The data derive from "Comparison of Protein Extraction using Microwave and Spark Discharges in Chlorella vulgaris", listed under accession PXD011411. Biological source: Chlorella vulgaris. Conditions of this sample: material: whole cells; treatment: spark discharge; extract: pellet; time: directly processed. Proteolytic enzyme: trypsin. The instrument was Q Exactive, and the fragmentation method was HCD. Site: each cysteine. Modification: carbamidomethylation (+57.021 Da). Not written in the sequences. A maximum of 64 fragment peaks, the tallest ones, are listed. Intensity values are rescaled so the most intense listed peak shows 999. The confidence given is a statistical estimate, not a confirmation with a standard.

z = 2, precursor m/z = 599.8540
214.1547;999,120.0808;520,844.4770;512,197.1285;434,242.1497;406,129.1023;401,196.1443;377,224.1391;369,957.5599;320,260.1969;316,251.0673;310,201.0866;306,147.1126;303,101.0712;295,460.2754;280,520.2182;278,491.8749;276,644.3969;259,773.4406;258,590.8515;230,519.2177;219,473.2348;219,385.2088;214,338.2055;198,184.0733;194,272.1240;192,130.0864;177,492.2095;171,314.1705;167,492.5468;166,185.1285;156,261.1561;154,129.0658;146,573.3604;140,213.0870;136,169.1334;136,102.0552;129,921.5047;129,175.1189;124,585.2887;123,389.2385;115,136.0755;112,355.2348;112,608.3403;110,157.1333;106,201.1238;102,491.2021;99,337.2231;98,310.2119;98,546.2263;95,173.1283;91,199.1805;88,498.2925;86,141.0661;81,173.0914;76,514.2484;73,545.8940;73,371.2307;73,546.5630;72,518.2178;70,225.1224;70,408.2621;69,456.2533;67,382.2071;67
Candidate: QLIAEAIAELK
Posterior probability: 99%
Alternatives: none
Elemental formula: C54H95N13O17; Intensity explained: 59%; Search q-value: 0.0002; Protein match: H15 domain-containing protein (D9Q98_009893, A0A9D4TFN4); Location: 13-23; Precursor neutral mass: 1197.693 Da; Residues whose order the peaks leave open: Q1-L2
Labelled peaks: 214.1547 a2 | 844.4770 y8 | 242.1497 b2 | 129.1023 y1-H2O | 224.1391 b2-H2O | 957.5599 y9 | 260.1969 y2 | 201.0866 AE internal | 147.1126 y1 | 101.0712 a1 | 460.2754 y4 | 644.3969 y6 | 773.4406 y7 | 590.8515 prec-H2O++ | 385.2088 IAEA internal | 338.2055 b3-NH3 | 272.1240 AEA internal | 130.0864 y1-NH3 | 314.1705 IAE internal | 185.1285 IA internal | 573.3604 y5 | 102.0552 immonium E | 921.5047 b9-H2O | 389.2385 y3 | 355.2348 b3 | 608.3403 b6-H2O | 157.1333 IA-CO internal | 337.2231 b3-H2O | 173.0914 AE-CO internal | 371.2307 y3-H2O | 225.1224 b2-NH3 | 408.2621 b4-H2O